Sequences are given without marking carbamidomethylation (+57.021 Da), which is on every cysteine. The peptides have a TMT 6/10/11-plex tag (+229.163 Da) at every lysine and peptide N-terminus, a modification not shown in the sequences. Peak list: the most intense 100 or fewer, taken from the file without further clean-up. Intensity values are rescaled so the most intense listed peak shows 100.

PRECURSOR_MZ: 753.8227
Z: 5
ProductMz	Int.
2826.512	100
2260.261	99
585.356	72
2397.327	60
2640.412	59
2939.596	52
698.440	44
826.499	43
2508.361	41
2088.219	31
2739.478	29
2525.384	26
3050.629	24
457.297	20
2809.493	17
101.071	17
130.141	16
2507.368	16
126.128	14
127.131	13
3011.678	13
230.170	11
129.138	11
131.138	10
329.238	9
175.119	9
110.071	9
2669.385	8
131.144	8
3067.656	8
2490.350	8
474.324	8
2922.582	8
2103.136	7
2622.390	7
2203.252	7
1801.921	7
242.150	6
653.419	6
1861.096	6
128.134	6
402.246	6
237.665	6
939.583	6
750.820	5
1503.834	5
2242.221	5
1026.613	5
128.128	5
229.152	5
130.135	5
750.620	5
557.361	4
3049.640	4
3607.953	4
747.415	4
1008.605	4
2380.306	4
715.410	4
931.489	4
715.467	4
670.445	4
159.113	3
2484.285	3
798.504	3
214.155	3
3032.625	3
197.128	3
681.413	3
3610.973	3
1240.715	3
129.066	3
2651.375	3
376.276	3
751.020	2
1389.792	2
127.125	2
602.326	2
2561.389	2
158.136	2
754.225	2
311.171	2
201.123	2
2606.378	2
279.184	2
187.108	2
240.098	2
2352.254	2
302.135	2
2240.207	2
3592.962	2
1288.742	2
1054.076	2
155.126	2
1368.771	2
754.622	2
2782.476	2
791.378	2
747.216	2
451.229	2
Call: VQQLQISVDQHGDNLKNTKSEIAELNR
Confidence: 99%
Alternative assignments: -
PTMs: only the fixed ones | Elemental formula: C153[13C]12H277N44[15N]3O52 | Calculated mass: 3764.0789 Da | Error: -0.5 ppm | Intensity explained: 85% | Backbone bonds with an ion: 22 of 26
Annotation: 101.071 is immonium Q, 110.071 is immonium H, 126.128 is reporter ion, 127.125 is reporter ion, 127.131 is reporter ion, 128.128 is reporter ion, 128.134 is reporter ion, 129.138 is reporter ion, 130.135 is reporter ion, 130.141 is reporter ion, 131.138 is reporter ion, 131.144 is reporter ion, 159.113 is internal SV-CO, 175.119 is y1+, 187.108 is internal SV, 201.123 is internal IS, 214.155 is internal QL-CO, 230.170 is whole tag, 242.150 is internal QL, 302.135 is internal SVD, 329.238 is b1+, 402.246 is y3+, 457.297 is b2+, 557.361 is a3+, 585.356 is b3+, 602.326 is y5+, 670.445 is a4+, 681.413 is b4-NH3+, 698.440 is b4+, 715.410 is y6+, 798.504 is a5+, 826.499 is b5+, 931.489 is y8+, 939.583 is b6+, 1008.605 is b7-H2O+, 1026.613 is b7+, 1240.715 is b9+, 1288.742 is y9+, 1368.771 is b10+, 1389.792 is y10+, 1503.834 is y11+, 1861.096 is y12+, 2088.219 is y14+, 2203.252 is y15+, 2260.261 is y16+, 2380.306 is y17-NH3+, 2397.327 is y17+, 2507.368 is y18-H2O+, 2508.361 is y18-NH3+, 2525.384 is y18+, 2622.390 is y19-H2O+, 2640.412 is y19+, 2739.478 is y20+, 2809.493 is y21-NH3+, 2826.512 is y21+, 2922.582 is y22-NH3+, 2939.596 is y22+, 3049.640 is y23-H2O+, 3067.656 is y23+

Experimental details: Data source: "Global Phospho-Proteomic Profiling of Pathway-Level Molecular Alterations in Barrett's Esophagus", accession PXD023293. Biological source: Homo sapiens. Experimental condition: material: esophageal biopsy; multiplexed: Barrett's esophagus, paired adjacent normal and non-Barrett's control biopsies. Proteins were subjected to digestion with trypsin. The spectra were recorded on Q Exactive HF-X. Fragment peaks have been charge-reduced to 1+ wherever their charge could be determined.